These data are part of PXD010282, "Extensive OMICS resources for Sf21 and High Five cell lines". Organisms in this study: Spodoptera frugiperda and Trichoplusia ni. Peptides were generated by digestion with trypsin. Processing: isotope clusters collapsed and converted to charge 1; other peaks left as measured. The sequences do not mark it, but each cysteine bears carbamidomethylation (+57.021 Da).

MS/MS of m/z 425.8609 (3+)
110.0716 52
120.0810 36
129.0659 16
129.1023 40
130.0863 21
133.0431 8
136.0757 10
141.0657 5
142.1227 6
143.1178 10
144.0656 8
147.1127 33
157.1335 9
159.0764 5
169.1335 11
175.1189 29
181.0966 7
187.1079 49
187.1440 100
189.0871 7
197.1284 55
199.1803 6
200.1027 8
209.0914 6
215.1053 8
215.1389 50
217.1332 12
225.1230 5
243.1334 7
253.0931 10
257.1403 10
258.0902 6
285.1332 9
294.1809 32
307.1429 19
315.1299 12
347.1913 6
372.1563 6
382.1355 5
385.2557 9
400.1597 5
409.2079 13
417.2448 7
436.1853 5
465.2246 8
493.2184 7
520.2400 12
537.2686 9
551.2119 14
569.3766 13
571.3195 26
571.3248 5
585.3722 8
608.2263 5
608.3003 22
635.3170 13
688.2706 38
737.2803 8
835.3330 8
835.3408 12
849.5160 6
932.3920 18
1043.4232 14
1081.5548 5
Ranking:
#1 TLEPFHDECK (confidence 0.99)
Formula: C55H82N14O19S | Calculated mass: 1274.5601 Da | Error: +0.6 ppm | Explained intensity: 55% | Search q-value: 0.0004 | Neutral mass: 1274.561 Da | Residues whose order the peaks leave open: T1-L2
Annotation:
  110.0716 imm. H
  120.0810 imm. F
  129.1023 y1-H2O
  130.0863 y1-NH3
  133.0431 imm. C(cam)
  147.1127 y1
  187.1440 a2
  197.1284 b2-H2O
  215.1389 b2
  225.1230 int. LE-H2O
  243.1334 int. LE
  253.0931 int. HD
  257.1403 int. FH-CO
  285.1332 int. FH
  307.1429 y2
  382.1355 int. HDE
  400.1597 int. FHD
  436.1853 y3
  551.2119 y4
  688.2706 y5
  835.3408 y6
  932.3920 y7
  1043.4232 y8-H2O